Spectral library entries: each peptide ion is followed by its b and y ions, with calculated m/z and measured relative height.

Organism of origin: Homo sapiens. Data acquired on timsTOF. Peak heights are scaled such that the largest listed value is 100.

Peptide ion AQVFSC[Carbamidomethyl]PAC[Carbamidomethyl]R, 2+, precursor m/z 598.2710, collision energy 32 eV
• x:200.10; I:78; id:b2
• x:299.17; I:69; id:b3
• x:406.19; I:32; id:y3
• x:446.24; I:100; id:b4
• x:503.24; I:41; id:y4
• x:533.27; I:25; id:b5
• x:663.27; I:43; id:y5
• x:693.30; I:30; id:b6
• x:750.30; I:89; id:y6
• x:897.37; I:52; id:y7
• x:996.44; I:24; id:y8
• x:1021.42; I:56; id:b9
• x:1124.50; I:30; id:y9

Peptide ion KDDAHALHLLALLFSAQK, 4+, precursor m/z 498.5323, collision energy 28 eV
• x:433.24; I:44; id:y4
• x:444.72; I:82; id:b8++
• x:501.26; I:100; id:b9++
• x:580.31; I:56; id:y5
• x:593.32; I:42; id:b11++
• x:806.48; I:21; id:y7
• x:823.46; I:14; id:b15++

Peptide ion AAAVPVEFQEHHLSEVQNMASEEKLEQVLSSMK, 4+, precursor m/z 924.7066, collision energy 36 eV
• x:214.12; I:36; id:b3
• x:313.19; I:100; id:b4
• x:410.24; I:63; id:b5
• x:565.30; I:42; id:y5
• x:638.35; I:16; id:b7
• x:646.35; I:33; id:y11++
• x:785.42; I:41; id:b8
• x:872.94; I:62; id:b16++
• x:912.45; I:31; id:y16++
• x:1134.05; I:55; id:y20++

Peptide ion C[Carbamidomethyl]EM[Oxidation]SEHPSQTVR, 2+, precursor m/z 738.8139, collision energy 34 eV
• x:290.08; I:82; id:b2
• x:437.12; I:100; id:b3
• x:590.33; I:85; id:y5
• x:653.19; I:65; id:b5
• x:687.38; I:75; id:y6
• x:790.25; I:42; id:b6
• x:824.44; I:49; id:y7